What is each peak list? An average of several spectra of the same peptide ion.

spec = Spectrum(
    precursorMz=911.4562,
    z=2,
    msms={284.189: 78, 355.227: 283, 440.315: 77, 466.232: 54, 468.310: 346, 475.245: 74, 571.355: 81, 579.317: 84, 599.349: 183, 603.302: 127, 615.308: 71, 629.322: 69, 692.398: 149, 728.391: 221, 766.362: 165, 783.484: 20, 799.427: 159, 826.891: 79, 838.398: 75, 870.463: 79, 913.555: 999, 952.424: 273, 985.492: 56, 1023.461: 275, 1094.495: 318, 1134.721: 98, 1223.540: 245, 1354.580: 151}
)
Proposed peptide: AVLALMEAADAYQQEAK
ID confidence: firm, 99%
Mods: none | Molecular formula: C79H128N20O27S | Intensity explained: 65% | Stretches of unproven order: A1-A4, Q14-K17
Interpreted peaks: 284.189 -> int VLA; 355.227 -> b4; 440.315 -> a5; 468.310 -> b5; 475.245 -> y4; 571.355 -> a6; 599.349 -> b6; 603.302 -> y5; 728.391 -> b7; 766.362 -> y6; 799.427 -> b8; 870.463 -> b9; 952.424 -> y8; 985.492 -> b10; 1023.461 -> y9; 1094.495 -> y10; 1223.540 -> y11; 1354.580 -> y12

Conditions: Sampled organism(s): Zea mays. Frag. method: CID.